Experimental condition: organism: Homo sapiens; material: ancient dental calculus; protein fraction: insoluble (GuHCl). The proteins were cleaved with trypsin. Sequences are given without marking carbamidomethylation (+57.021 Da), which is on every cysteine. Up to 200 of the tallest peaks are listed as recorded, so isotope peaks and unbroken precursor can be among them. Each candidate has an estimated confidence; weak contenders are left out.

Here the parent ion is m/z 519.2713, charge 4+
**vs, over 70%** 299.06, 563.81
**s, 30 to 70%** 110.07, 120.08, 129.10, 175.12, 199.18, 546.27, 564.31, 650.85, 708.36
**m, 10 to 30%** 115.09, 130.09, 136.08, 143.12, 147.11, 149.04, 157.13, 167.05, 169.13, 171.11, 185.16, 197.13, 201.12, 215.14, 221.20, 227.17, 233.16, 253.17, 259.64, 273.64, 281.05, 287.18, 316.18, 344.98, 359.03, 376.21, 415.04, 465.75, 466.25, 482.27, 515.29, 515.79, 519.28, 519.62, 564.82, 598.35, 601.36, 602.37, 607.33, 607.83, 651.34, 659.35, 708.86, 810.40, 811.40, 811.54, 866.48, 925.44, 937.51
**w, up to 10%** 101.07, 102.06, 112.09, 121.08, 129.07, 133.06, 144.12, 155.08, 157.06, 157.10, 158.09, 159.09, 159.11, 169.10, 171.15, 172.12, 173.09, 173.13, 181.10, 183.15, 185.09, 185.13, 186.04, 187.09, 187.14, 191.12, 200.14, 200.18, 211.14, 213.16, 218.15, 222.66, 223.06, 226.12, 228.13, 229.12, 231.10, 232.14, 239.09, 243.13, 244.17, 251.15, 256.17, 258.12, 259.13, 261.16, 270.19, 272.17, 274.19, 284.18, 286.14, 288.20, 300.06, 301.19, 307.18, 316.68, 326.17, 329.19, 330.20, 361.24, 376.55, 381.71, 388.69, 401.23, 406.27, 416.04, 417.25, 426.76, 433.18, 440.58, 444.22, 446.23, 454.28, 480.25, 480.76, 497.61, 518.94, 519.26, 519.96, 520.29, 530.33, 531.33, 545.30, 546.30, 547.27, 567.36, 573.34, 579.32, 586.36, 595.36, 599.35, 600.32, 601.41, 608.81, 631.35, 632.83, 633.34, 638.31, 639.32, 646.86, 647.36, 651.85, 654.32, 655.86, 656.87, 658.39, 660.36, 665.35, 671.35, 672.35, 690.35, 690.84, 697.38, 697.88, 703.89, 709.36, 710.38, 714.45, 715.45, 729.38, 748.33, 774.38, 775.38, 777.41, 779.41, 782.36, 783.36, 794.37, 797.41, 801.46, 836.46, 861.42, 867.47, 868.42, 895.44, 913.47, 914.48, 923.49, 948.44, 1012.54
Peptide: LRM[Oxidation]ELDSSPVEIDELRR
Estimated confidence: 0.99
Next best: none found
Error: +1.8 ppm
Cleavages seen: 13 of 16
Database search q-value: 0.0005
Residues whose order the peaks leave open: M3-E4, I12-D13, L15-R16
Ions assigned:
- 102.06: imm. E
- 112.09: imm. R-NH3
- 158.09: y1-NH3
- 175.12: y1
- 222.66: y3++
- 253.17: b2-NH3
- 270.19: b2
- 273.64: b4++
- 287.18: y4++
- 326.17: internal PVE
- 376.21: y9+++
- 376.55: y9+++ 13C
- 401.23: y6++
- 433.18: internal RM[Oxidation]E
- 465.75: y7++
- 466.25: y7++ 13C
- 482.27: b4-CH4SO
- 515.29: y8++
- 515.79: y8++ 13C
- 546.27: b4
- 547.27: b4 13C
- 563.81: y9++
- 564.31: y9++ 13C
- 564.82: y9++ 13C2
- 573.34: y4
- 595.36: b5-CH4SO
- 607.33: y10++
- 607.83: y10++ 13C
- 650.85: y11++
- 651.34: y11++ 13C
- 651.85: y11++ 13C2
- 654.32: y16+++
- 659.35: b5
- 660.36: b5 13C
- 671.35: y5-NH3
- 672.35: y5-NH3 13C
- 708.36: y12++
- 708.86: y12++ 13C
- 709.36: y12++ 13C2
- 710.38: b6-CH4SO
- 774.38: b6
- 775.38: b6 13C
- 797.41: b7-CH4SO
- 801.46: y6
- 861.42: b7
- 913.47: y7-NH3
- 914.48: y7-NH3 13C
- 948.44: b8
- 1012.54: y8-NH3
Probable second peptide in the scan: M[Oxidation]PQDTLHLALAQAK/3 at m/z 518.28, with y1 147.11, y2 218.15, y4 417.25, y5 530.33, y6 601.36, y7 714.45